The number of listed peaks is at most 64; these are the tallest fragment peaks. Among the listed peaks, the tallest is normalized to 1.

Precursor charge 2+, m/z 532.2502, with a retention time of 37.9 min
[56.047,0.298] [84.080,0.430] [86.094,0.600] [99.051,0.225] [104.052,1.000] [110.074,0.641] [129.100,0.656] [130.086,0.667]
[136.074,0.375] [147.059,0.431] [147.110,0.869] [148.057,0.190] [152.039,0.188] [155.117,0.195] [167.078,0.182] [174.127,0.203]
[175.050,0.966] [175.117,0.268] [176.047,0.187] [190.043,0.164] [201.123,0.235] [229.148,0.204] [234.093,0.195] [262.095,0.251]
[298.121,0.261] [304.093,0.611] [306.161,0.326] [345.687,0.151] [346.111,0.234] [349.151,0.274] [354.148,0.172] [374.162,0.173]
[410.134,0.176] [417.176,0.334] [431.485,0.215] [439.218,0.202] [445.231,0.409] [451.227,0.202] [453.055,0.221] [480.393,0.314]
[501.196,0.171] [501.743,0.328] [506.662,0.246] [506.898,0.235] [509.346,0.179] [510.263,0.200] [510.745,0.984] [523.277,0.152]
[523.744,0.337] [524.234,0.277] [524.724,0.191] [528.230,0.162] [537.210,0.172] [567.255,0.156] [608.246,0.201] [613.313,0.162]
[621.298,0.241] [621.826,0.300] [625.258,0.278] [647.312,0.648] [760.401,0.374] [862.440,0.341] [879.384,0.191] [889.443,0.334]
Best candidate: (+43.01)-MEIHAYEK
Conf.: 0.90
PTMs: carbamylation on the N-terminus | Monoisotopic mass: 1062.4804 Da | Mass error: +5.1 ppm | Explained intensity: 46% | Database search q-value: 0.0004 | Protein: Cytochrome C oxidase subunit II (cbaB, I3R352) | Residues: 1-8 | Protein's organism: Haloferax mediterranei | Stretches of unproven order: Y6-E7
What each peak is: 84.080 [K-NH3 immonium] | 86.094 [L/I immonium] | 104.052 [M immonium] | 110.074 [H immonium] | 130.086 [y1-NH3] | 136.074 [Y immonium] | 147.059 [a1] | 147.110 [y1] | 175.050 [b1] | 304.093 [b2] | 417.176 [b3] | 439.218 [y3] | 445.231 [y7^2] | 451.227 [internal EIHA] | 510.263 [y4] | 523.744 [precursor-NH3^2] | 647.312 [y5] | 760.401 [y6] | 889.443 [y7]

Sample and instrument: Derived from Haloferax mediterranei ATCC 33500. Sample conditions: strain: R-4 (ATCC 33500); material: membrane fraction (detergent micelles); genotype: wild type; treatment: anaerobic with 50 mM nitrate (denitrifying); time: 6 days anaerobic incubation; medium: 20% salt water with 0.5% yeast extract; extract: Triton X-100 solubilised membrane proteins; method: reversed-phase peptide LC, positive ESI QTOF, Auto MS/MS. The enzyme used for digestion was trypsin. MS2 fragmentation method: CID.